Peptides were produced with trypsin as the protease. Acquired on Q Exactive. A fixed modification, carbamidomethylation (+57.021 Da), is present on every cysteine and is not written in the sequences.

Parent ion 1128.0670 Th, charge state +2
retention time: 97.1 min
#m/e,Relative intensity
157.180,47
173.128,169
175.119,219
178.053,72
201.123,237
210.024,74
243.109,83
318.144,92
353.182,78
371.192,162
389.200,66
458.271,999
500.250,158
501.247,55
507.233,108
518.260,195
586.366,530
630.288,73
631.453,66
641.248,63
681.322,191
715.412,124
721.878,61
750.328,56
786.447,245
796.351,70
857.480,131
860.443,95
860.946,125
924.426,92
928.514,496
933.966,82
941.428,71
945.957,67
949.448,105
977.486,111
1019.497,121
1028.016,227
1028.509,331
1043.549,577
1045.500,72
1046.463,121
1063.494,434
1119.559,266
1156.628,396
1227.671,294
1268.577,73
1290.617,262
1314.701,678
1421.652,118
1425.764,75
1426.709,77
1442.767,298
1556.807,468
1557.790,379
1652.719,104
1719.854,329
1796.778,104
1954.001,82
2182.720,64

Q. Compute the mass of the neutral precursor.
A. 2254.119 Da, i.e. (m/z − 1.00728) × 2.

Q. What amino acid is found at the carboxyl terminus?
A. Arginine, i.e. R.

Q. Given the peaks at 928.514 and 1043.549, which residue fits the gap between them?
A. Measured gap 115.035 versus residue mass 115.027: a match to aspartate (D).

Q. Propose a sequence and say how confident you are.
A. {"TVTSFYNQSAIDAAAEKPSVR": "99%"}

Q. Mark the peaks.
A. 173.128 -> a2, 175.119 -> y1, 201.123 -> b2, 243.109 -> NQ internal, 371.192 -> b4-H2O, 389.200 -> b4, 458.271 -> y4, 518.260 -> b5-H2O, 586.366 -> y5, 681.322 -> b6-H2O, 715.412 -> y6, 721.878 -> y14++, 786.447 -> y7, 796.351 -> b7-NH3, 857.480 -> y8, 860.443 -> y16++, 860.946 -> y16++ isotope, 924.426 -> b8-NH3, 928.514 -> y9, 933.966 -> y17++, 941.428 -> b8, 977.486 -> y18++, 1019.497 -> y19-NH3++, 1028.016 -> y19++, 1028.509 -> y19++ isotope, 1043.549 -> y10, 1119.559 -> p-NH3++, 1156.628 -> y11, 1227.671 -> y12, 1314.701 -> y13, 1442.767 -> y14, 1556.807 -> y15, 1652.719 -> b16-NH3, 1719.854 -> y16, 1954.001 -> y18

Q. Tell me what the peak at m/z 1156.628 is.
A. The ion observed at m/z 1156.628 is y11. It represents the last 11 residues (IDAAAEKPSVR), charge 1+.

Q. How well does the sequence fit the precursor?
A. Calculated m/z 1128.0688 implies an error of -1.6 ppm.